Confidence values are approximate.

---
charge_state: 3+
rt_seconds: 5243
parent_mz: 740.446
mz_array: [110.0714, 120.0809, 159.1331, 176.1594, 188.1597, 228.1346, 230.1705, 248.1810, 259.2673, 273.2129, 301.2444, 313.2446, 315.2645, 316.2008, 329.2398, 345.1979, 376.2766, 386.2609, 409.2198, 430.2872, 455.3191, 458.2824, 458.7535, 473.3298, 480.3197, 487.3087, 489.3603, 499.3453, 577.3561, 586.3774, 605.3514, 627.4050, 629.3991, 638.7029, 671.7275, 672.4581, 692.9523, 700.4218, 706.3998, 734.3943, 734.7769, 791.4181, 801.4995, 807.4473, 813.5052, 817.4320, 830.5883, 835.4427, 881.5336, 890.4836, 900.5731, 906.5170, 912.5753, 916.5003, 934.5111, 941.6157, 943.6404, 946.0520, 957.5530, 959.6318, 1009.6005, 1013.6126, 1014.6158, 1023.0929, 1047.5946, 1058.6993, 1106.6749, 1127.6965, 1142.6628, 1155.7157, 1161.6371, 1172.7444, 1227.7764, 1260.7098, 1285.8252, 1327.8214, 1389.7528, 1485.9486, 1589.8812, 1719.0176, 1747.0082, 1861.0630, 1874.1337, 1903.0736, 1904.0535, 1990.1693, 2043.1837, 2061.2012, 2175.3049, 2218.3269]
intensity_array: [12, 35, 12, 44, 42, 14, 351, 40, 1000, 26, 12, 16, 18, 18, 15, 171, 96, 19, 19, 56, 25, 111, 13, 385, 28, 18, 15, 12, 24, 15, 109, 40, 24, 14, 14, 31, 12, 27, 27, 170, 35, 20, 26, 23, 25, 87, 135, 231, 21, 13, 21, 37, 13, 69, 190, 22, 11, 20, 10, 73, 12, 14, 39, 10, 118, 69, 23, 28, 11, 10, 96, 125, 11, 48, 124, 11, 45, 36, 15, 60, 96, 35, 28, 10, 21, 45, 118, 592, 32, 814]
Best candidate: [+229.1629]-DLFETVLNVEK[+229.1629]PK[+229.1629] (0.99)
PTMs: a TMT 6/10/11-plex tag on the N-terminus, a TMT 6/10/11-plex tag on K11 and a TMT 6/10/11-plex tag on K13 | Molecular formula: C94[13C]12H174N19[15N]3O28 | Explained intensity: 50% | Bond coverage: 12 of 12 | Protein match: Glucose-6-phosphate isomerase (pgi, P80860) | Protein positions: 323-335 | Precursor neutral mass: 2218.316 Da
Assigned peaks:
* 120.08 = imm(F)
* 228.13 = int LN
* 230.17 = tag ion
* 345.20 = b(1)
* 376.28 = y(1)
* 430.29 = a(2)
* 455.32 = y(2)-H2O
* 458.28 = b(2)
* 473.33 = y(2)
* 480.32 = y(4)(2+)
* 487.31 = int EK[+229.1629]
* 577.36 = a(3)
* 586.38 = int VEK[+229.1629]
* 605.35 = b(3)
* 692.95 = y(8)(2+)
* 700.42 = int NVEK[+229.1629]
* 706.40 = a(4)
* 734.39 = b(4)
* 734.78 = precursor-NH3(3+)
* 807.45 = a(5)
* 817.43 = b(5)-H2O
* 830.59 = y(3)
* 835.44 = b(5)
* 881.53 = y(11)(2+)
* 906.52 = a(6)
* 916.50 = b(6)-H2O
* 934.51 = b(6)
* 941.62 = y(4)-H2O
* 959.63 = y(4)
* 1047.59 = b(7)
* 1058.70 = y(5)
* 1155.72 = y(6)-NH3
* 1161.64 = b(8)
* 1172.74 = y(6)
* 1260.71 = b(9)
* 1285.83 = y(7)
* 1389.75 = b(10)
* 1485.95 = y(9)
* 1719.02 = a(11)
* 1747.01 = b(11)

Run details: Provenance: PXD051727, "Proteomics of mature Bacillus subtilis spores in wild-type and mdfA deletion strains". Sample origin: Bacillus subtilis PY79. The sample: strain: PY79; material: mature spores; extract: high pH reversed-phase peptide fraction; fraction: 6. Enzyme used for proteolysis: trypsin. The spectra were recorded on Orbitrap Fusion.